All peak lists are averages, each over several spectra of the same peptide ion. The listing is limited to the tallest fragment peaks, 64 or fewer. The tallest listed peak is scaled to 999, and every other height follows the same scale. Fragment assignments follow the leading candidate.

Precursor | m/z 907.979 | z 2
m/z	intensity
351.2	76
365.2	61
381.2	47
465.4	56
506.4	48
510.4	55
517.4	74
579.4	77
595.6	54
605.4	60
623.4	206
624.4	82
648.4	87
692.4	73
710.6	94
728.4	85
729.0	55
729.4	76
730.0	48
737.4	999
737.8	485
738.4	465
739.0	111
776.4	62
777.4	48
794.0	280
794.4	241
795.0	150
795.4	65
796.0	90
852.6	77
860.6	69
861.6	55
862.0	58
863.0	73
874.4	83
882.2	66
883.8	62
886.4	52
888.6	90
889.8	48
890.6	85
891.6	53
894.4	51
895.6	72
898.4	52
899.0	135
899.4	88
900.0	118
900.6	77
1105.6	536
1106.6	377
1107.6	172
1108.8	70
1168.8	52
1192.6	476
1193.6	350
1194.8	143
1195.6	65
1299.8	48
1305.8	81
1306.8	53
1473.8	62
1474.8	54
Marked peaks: [(517.4, "y5"), (648.4, "y6 +M"), (776.4, "y7 +Q"), (1105.6, "y10 +PTM"), (1192.6, "y11 +S"), (1305.8, "y12 +L"), (1473.8, "y14 +PA"), (737.4, "y14(2+)"), (794.0, "y15(2+) +L"), (510.4, "b5"), (623.4, "b6 +L"), (710.6, "b7 +S"), (728.4, "y14-18(2+)"), (605.4, "b6-18"), (692.4, "b7-18"), (890.6, "b9-18"), (899.0, "prec-18(2+)"), (624.4, "b6 M+1"), (891.6, "b9-18 M+1"), (1106.6, "y10 M+1"), (1193.6, "y11 M+1"), (1306.8, "y12 M+1"), (1474.8, "y14 M+1")]
Best match: VELPALSPTMQMGTIAR
Confidence in the match: 99%
Could also be: none found
Intensity explained: 53%
Cleavages seen: 8 of 16
Residues the ladder does not order: V1-E2, P4-A5, P8-M10, G13-R17

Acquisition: Sampled organism(s): Danio rerio. The technique used to fragment the peptides was CID. Expect fragment mass errors of up to 0.5 m/z.